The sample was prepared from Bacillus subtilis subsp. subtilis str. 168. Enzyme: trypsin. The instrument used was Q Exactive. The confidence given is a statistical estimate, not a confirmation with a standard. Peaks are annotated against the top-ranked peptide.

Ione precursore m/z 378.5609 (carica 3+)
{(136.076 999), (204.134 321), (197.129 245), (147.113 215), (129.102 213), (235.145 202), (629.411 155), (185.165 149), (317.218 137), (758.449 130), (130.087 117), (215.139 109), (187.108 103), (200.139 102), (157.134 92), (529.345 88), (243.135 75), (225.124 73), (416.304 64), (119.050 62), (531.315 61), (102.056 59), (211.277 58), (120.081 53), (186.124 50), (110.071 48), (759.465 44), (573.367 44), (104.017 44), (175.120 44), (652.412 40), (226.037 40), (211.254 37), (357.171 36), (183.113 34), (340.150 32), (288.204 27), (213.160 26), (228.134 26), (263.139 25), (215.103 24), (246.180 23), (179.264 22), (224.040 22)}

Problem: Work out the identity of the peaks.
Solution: y1 (147.11) | y5 (629.41) | y6 (758.45) | b2 (263.14) | y1-H2O (129.10) | y1-NH3 (130.09) | y3-NH3²⁺ (200.14) | a2 (235.15) | internal-VI-CO (185.17) | internal-VI (213.16) | internal-IE-CO (215.14) | internal-IE-H2O (225.12) | internal-IE (243.14) | immonium E (102.06) | immonium Y (136.08)

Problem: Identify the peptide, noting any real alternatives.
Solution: YVIENVLRK (0.98)